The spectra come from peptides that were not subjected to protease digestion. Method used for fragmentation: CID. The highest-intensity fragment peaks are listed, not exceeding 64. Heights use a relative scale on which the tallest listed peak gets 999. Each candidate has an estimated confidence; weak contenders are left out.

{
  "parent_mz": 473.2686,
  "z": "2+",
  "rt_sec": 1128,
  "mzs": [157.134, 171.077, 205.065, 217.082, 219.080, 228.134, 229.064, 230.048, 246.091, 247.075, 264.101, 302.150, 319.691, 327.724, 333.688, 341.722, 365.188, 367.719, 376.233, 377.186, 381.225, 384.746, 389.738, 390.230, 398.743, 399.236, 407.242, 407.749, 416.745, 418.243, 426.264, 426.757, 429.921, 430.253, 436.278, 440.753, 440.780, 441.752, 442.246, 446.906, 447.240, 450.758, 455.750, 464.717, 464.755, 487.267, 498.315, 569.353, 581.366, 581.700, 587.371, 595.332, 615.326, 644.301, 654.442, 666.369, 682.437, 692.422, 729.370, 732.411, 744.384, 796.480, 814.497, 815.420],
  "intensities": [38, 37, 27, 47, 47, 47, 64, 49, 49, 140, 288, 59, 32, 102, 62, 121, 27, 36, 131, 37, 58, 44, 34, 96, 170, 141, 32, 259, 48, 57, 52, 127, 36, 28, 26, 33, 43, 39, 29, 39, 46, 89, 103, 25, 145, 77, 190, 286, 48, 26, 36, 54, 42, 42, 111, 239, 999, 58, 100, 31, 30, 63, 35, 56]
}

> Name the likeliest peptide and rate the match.
GRKGVAINM
Conf.: very high

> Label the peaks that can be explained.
[(228.134, "int IN"), (246.091, "y2-H2O"), (247.075, "y2-NH3"), (264.101, "y2"), (341.722, "b7^2"), (377.186, "y3"), (389.738, "b8-H2O^2"), (390.230, "b8-NH3^2"), (398.743, "b8^2"), (464.755, "prec-NH3^2"), (498.315, "b5"), (569.353, "b6"), (654.442, "a7"), (682.437, "b7"), (732.411, "y7"), (796.480, "b8")]

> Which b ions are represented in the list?
b5, b6, b7 and b8.

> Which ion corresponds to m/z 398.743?
Assignment for m/z 398.743: b8^2, i.e. the first 8 residues (GRKGVAIN), charge 2+.

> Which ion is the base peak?
The ion observed at m/z 682.437 is b7. It represents the first 7 residues (GRKGVAI), charge 1+.